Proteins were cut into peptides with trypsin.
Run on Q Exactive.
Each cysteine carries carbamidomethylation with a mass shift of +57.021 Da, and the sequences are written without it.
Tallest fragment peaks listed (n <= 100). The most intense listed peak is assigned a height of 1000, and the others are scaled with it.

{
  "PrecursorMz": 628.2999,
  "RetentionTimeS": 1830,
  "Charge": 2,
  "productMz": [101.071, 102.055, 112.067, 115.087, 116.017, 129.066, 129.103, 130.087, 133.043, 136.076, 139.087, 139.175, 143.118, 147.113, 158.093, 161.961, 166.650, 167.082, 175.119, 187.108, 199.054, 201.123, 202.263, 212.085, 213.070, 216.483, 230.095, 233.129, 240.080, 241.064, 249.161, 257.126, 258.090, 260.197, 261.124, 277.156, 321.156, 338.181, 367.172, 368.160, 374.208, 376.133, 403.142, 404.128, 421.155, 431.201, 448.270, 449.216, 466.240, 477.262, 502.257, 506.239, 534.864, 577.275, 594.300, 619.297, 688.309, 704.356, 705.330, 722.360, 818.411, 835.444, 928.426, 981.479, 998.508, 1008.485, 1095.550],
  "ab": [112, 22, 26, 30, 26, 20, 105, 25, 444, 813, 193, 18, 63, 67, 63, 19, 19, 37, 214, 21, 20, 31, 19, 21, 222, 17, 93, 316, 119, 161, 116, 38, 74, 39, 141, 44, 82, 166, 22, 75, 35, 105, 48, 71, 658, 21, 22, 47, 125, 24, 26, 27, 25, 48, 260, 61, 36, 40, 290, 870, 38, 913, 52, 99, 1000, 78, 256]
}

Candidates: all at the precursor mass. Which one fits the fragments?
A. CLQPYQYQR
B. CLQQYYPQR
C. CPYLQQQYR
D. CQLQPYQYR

The answer is CPYLQQQYR, option C.

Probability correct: 0.99
Interpreted peaks: 998.51 y7+, 835.44 y6+, 722.36 y5+, 136.08 immonium Y, 421.16 b3+, 133.04 a1+, 233.13 internal-PY-CO, 705.33 y5-NH3+, 594.30 y4+, 1095.55 y8+, 175.12 y1+, 338.18 y2+, 261.12 internal-PY, 466.24 y3+, 240.08 b2-H2O+, 249.16 internal-YL-CO, 101.07 immonium Q, 981.48 y7-NH3+, 230.10 a2+, 321.16 y2-NH3+, 258.09 b2+, 158.09 y1-NH3+, 619.30 p-H2O++, 577.28 y4-NH3+, 403.14 b3-H2O+, 449.22 y3-NH3+, 277.16 internal-YL, 818.41 y6-NH3+, 257.13 internal-QQ, 374.21 internal-PYL